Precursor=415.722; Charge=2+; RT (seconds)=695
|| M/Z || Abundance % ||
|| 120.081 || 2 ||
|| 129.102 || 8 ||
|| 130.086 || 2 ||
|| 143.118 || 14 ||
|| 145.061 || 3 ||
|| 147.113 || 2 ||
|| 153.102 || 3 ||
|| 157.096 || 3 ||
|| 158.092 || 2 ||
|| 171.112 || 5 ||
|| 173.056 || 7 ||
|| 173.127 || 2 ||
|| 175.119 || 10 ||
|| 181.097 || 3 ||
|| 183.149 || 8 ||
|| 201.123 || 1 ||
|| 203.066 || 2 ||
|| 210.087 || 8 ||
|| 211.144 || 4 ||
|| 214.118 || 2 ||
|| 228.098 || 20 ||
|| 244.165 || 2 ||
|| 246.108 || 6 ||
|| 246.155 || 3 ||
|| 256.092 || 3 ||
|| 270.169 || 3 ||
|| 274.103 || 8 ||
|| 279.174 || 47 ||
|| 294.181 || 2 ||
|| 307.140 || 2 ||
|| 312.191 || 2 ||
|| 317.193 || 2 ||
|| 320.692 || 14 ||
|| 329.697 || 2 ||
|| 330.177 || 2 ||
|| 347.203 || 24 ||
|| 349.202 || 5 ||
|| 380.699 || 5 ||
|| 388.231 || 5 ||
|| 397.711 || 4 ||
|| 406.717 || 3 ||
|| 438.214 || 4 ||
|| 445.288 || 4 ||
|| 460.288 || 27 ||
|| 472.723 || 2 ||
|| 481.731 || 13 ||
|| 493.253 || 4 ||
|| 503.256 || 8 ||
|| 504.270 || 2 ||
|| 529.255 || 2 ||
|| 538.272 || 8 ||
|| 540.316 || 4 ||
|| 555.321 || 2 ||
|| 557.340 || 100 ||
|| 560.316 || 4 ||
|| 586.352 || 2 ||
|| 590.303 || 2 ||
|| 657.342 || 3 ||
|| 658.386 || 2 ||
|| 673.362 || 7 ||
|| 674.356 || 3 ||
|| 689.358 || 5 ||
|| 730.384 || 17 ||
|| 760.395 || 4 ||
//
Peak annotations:
y1	175.119
y2	246.155
y3	347.203
y4	460.288
y5	557.340
y5^2	279.174
y6	658.386
y6^2	329.697
b2	173.056
b3	274.103
y1-NH3	158.092
y3-NH3	330.177
y5-NH3	540.316
y5-H2O^2	270.169
y6-H2O^2	320.692
y7-H2O^2	349.202
b3-H2O	256.092
a2	145.061
a3	246.108
precursor-H2O^2	406.717
internal PL-CO	183.149
internal PL	211.144
internal TPL-H2O	294.181
internal TPL	312.191
Putative peptide: DGTPLTAR (confident)
Formula: C34H59N11O13
Matched intensity: 60%
Cleavages seen: 6 of 7
Protein match: Beta-hexosaminidase Amuc_2136 (Amuc_2136, B2UPR7)
Taxon: Akkermansia muciniphila
Precursor neutral mass: 829.429 Da

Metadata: The sample derives from Akkermansia muciniphila ATCC BAA-835. Sample conditions: strain: MucT (ATCC BAA-835); material: cells; medium: basal medium; treatment: vehicle control; time: 12 h. Proteins were cut into peptides with trypsin. The instrument was Orbitrap Exploris 480, and the fragmentation method was HCD.